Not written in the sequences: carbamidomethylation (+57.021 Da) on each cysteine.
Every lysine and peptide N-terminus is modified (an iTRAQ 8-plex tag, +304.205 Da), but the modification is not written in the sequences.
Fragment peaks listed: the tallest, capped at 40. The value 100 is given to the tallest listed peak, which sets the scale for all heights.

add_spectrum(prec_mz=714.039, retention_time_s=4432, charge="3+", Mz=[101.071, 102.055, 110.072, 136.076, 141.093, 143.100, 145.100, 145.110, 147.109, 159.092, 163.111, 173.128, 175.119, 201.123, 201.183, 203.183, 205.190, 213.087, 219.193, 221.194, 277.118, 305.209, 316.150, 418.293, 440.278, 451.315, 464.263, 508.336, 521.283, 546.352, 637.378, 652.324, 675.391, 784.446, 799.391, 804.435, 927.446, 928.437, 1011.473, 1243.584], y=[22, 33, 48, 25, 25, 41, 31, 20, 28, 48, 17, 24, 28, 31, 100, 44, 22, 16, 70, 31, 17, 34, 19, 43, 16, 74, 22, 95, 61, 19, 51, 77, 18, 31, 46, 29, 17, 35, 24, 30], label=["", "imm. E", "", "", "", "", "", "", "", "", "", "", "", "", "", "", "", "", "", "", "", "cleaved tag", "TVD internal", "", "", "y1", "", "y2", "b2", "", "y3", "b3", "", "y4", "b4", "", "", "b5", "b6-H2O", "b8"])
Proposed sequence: TDMFQ[+0.9840]TVDLFEGK
Confidence: probable, 95%
Molecular formula: C82[13C]14H150N20[15N]2O30S
Monoisotopic mass: 2139.1019 Da
Intensity explained: 42%
Bond coverage: 9 of 12
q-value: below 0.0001
Source protein: Transgelin (TAGLN, Q01995)
Position in protein: 109-121
Species: Homo sapiens
Observed mass: 2139.095 Da
Stretches of unproven order: T1-D2, T6-D8

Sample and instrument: The sample was obtained from Homo sapiens. Experimental condition: material: uterosacral ligament connective tissue. Protein digestion was performed with trypsin. The instrument in this experiment was Q Exactive.